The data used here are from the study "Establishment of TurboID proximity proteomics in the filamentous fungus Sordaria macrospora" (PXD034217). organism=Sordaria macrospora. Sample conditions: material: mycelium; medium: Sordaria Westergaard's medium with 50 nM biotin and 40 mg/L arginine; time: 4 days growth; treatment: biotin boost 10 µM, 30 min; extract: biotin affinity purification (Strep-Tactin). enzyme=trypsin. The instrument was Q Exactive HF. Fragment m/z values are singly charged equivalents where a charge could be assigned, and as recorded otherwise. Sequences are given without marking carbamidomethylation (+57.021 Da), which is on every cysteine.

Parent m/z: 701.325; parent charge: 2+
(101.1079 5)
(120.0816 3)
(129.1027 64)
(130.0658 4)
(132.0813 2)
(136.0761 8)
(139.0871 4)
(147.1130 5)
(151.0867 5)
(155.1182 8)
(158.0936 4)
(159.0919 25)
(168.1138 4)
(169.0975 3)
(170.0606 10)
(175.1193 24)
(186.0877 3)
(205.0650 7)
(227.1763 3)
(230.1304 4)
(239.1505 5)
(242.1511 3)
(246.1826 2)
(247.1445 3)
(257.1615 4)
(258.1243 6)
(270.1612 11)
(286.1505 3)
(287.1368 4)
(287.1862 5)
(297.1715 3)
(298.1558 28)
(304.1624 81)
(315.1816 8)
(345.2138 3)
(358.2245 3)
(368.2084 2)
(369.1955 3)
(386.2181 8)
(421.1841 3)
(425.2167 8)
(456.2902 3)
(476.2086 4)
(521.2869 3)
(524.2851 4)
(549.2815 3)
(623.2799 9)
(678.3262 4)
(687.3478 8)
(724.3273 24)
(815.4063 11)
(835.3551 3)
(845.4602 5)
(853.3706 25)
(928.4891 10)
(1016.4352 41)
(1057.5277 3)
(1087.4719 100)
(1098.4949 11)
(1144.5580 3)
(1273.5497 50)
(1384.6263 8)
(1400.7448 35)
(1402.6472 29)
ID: KWAYETFGDER
Estimated confidence: confident
Modified residues: none
Monoisotopic mass: 1400.6361 Da
Intensity explained: 64%
Bonds covered: 9 of 10
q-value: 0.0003
Source protein: Biotin carboxylase (SMACR_09567, A0A8S8ZG96)
Taxon: Sordaria macrospora
Residues whose order the peaks leave open: G8-D9
Assignments:
(101.1079 5) a1+
(120.0816 3) imm. F
(129.1027 64) unknown
(130.0658 4) unknown
(132.0813 2) unknown
(136.0761 8) imm. Y
(139.0871 4) unknown
(147.1130 5) unknown
(151.0867 5) unknown
(155.1182 8) unknown
(158.0936 4) y1-NH3+
(159.0919 25) imm. W
(168.1138 4) unknown
(169.0975 3) unknown
(170.0606 10) unknown
(175.1193 24) y1+
(186.0877 3) unknown
(205.0650 7) unknown
(227.1763 3) unknown
(230.1304 4) int(WA-CO)
(239.1505 5) unknown
(242.1511 3) unknown
(246.1826 2) unknown
(247.1445 3) unknown
(257.1615 4) unknown
(258.1243 6) int(WA)
(270.1612 11) unknown
(286.1505 3) y2-H2O+
(287.1368 4) y2-NH3+
(287.1862 5) a2+
(297.1715 3) b2-H2O+
(298.1558 28) b2-NH3+
(304.1624 81) y2+
(315.1816 8) b2+
(345.2138 3) unknown
(358.2245 3) a3+
(368.2084 2) b3-H2O+
(369.1955 3) b3-NH3+
(386.2181 8) b3+
(421.1841 3) unknown
(425.2167 8) unknown
(456.2902 3) unknown
(476.2086 4) y4+
(521.2869 3) a4+
(524.2851 4) unknown
(549.2815 3) b4+
(623.2799 9) y5+
(678.3262 4) b5+
(687.3478 8) unknown
(724.3273 24) y6+
(815.4063 11) unknown
(835.3551 3) y7-H2O+
(845.4602 5) unknown
(853.3706 25) y7+
(928.4891 10) unknown
(1016.4352 41) y8+
(1057.5277 3) unknown
(1087.4719 100) y9+
(1098.4949 11) b9+
(1144.5580 3) unknown
(1273.5497 50) y10+
(1384.6263 8) unknown
(1400.7448 35) unknown
(1402.6472 29) unknown